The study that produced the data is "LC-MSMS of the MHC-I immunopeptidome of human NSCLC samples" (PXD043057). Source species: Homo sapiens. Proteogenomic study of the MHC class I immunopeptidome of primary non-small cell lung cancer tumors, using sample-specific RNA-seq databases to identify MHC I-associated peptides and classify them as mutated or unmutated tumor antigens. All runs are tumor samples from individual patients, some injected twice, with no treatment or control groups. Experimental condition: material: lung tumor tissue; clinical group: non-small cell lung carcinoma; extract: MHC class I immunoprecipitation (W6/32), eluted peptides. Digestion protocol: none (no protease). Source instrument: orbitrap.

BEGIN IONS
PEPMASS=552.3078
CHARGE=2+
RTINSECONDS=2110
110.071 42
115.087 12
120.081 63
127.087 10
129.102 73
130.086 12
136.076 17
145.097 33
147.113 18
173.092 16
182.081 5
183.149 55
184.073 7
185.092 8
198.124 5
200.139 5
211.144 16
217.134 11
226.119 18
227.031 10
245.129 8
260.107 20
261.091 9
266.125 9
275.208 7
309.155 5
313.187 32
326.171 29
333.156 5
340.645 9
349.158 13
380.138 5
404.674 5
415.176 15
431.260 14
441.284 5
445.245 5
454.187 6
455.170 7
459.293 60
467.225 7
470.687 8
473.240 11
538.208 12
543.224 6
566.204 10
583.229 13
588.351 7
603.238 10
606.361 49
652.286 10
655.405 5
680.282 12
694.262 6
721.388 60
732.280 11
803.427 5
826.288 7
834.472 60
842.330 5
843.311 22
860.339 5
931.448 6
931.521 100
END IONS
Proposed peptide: ATPLDFPSKK, confident, 99%
Chemical formula: C51H82N12O15
Intensity explained: 62%
Backbone bonds with an ion: 7 of 9
Neutral mass: 1102.601 Da
Peak assignments: 931.521 y8; 129.102 y1-H2O; 120.081 imm. F; 834.472 y7; 721.388 y6; 459.293 y4; 183.149 PL-CO internal; 606.361 y5; 145.097 a2; 313.187 PSK internal; 326.171 PLD internal; 147.113 y1; 173.092 b2; 211.144 PL internal; 130.086 y1-NH3; 473.240 PLDF internal; 185.092 PS internal; 588.351 y5-H2O; 275.208 y2; 441.284 y4-H2O
Probable second peptide in the scan: FPQEGMHQM, 2+, precursor 552.73. Ions: 245.129 b2; 415.176 y3; 603.238 y5; 732.280 y6; 860.339 y7